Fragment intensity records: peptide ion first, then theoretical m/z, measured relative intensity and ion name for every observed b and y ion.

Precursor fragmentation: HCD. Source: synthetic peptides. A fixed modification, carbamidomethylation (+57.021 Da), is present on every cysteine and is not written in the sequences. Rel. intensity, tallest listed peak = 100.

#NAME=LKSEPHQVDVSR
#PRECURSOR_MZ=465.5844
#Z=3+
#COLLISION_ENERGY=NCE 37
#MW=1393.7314
Mass,height,label
175.119,20,y(1)
242.186,6,b(2)
262.151,11,y(2)
329.218,2,b(3)
361.219,62,y(3)
420.720,79,y(7)(2+)
469.246,70,y(8)(2+)
476.246,39,y(4)
575.315,65,y(5)
577.283,16,y(10)(2+)
641.331,9,y(11)(2+)
692.373,2,b(6)
703.373,100,y(6)
840.432,28,y(7)
937.485,38,y(8)
1066.528,2,y(9)
1153.560,5,y(10)

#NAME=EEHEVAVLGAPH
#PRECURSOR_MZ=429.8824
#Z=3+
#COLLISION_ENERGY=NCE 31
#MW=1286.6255
Mass,height,label
156.077,25,y(1)
247.640,12,y(5)(2+)
253.130,100,y(2)
312.635,2,b(5)(2+)
324.167,6,y(3)
348.153,3,b(6)(2+)
381.188,71,y(4)
396.151,11,b(3)
494.272,38,y(5)
518.259,14,b(10)(2+)
525.194,23,b(4)
593.341,5,y(6)
624.262,27,b(5)
695.299,63,b(6)
794.368,20,b(7)

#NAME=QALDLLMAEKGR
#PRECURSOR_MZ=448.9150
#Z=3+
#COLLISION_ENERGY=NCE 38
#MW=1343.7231
Mass,height,label
175.119,15,y(1)
200.103,5,b(2)
232.140,15,y(2)
280.661,11,y(5)(2+)
313.187,2,b(3)
346.181,22,y(6)(2+)
360.235,45,y(3)
402.723,14,y(7)(2+)
428.214,3,b(4)
459.265,5,y(8)(2+)
489.278,33,y(4)
516.779,6,y(9)(2+)
541.298,2,b(5)
560.315,100,y(5)
691.356,96,y(6)
804.440,28,y(7)
917.524,4,y(8)
1032.551,4,y(9)

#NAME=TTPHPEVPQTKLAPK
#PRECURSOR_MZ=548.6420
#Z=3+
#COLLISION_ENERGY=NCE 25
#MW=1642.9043
Mass,height,label
147.113,2,y(1)
203.103,31,b(2)
219.111,4,b(4)(2+)
244.166,9,y(2)
381.693,4,b(7)(2+)
428.287,4,y(4)
430.219,4,b(8)(2+)
437.214,11,b(4)
441.774,28,y(8)(2+)
491.308,9,y(9)(2+)
556.382,4,y(5)
604.356,94,y(11)(2+)
657.429,9,y(6)
663.310,6,b(6)
672.885,13,y(12)(2+)
700.880,7,b(13)(2+)
721.412,100,y(13)(2+)
749.407,4,b(14)(2+)
762.378,15,b(7)
785.488,4,y(7)
882.541,15,y(8)
1207.704,13,y(11)

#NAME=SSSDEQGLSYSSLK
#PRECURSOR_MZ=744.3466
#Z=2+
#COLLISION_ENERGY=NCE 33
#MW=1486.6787
Mass,height,label
147.113,48,y(1)
175.071,51,b(2)
260.197,25,y(2)
262.103,5,b(3)
347.229,39,y(3)
377.130,20,b(4)
434.261,51,y(4)
506.173,13,b(5)
556.285,3,y(10)(2+)
597.324,36,y(5)
634.231,4,b(6)
657.315,3,y(12)(2+)
684.356,77,y(6)
691.253,4,b(7)
797.440,22,y(7)
804.337,4,b(8)
854.462,100,y(8)
891.369,3,b(9)
982.520,23,y(9)
1111.563,14,y(10)
1226.590,14,y(11)
1313.622,12,y(12)

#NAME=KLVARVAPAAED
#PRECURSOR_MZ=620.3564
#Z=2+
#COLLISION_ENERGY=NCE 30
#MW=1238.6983
Mass,height,label
134.045,8,y(1)
242.186,10,b(2)
263.087,14,y(2)
334.124,11,y(3)
341.255,6,b(3)
369.753,5,b(7)(2+)
418.279,7,b(8)(2+)
453.798,34,b(9)(2+)
489.316,67,b(10)(2+)
502.214,55,y(5)
553.838,100,b(11)(2+)
568.393,4,b(5)
573.251,7,y(6)
667.461,7,b(6)
738.498,59,b(7)
828.421,6,y(8)
899.458,18,y(9)
906.588,24,b(9)
977.625,51,b(10)
998.527,49,y(10)
1111.611,27,y(11)

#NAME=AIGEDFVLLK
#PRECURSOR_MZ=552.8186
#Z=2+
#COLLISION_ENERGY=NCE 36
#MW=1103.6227
Mass,height,label
147.113,26,y(1)
185.128,40,b(2)
242.150,7,b(3)
260.197,24,y(2)
373.281,41,y(3)
472.349,13,y(4)
619.418,15,y(5)
734.445,18,y(6)
863.487,6,y(7)
920.509,100,y(8)
1033.593,1,y(9)

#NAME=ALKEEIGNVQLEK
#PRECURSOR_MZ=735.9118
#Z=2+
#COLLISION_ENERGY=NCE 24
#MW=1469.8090
Mass,height,label
147.113,7,y(1)
276.155,13,y(2)
313.223,7,b(3)
389.239,13,y(3)
442.266,20,b(4)
517.298,13,y(4)
571.309,20,b(5)
643.851,100,y(11)(2+)
684.393,27,b(6)
700.393,13,y(12)(2+)
730.409,7,y(6)
787.431,53,y(7)
900.515,27,y(8)
1029.557,27,y(9)
1158.600,40,y(10)